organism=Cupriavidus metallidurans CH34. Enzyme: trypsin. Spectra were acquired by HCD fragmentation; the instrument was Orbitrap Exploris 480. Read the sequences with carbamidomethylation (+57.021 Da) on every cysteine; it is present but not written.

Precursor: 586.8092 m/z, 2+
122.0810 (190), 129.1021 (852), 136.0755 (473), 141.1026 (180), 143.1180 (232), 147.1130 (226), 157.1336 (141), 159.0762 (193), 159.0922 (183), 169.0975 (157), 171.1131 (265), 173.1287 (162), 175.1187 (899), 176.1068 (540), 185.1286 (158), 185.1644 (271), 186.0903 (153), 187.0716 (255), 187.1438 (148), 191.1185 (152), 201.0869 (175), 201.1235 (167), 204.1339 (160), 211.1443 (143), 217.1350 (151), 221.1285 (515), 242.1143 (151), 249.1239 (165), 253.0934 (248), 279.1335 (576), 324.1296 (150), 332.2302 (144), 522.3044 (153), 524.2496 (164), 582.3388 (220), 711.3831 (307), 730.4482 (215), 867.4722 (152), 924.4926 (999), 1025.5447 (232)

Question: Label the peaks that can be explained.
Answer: 175.1187: y1, 221.1285: a2, 249.1239: b2, 582.3388: y4, 711.3831: y5, 867.4722: y7, 924.4926: y8, 1025.5447: y9

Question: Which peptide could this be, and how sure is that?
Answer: FTGGVEFLFR (prob. 0.99)

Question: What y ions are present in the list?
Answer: y1, y4, y5, y7, y8 and y9.

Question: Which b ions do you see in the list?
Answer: b2.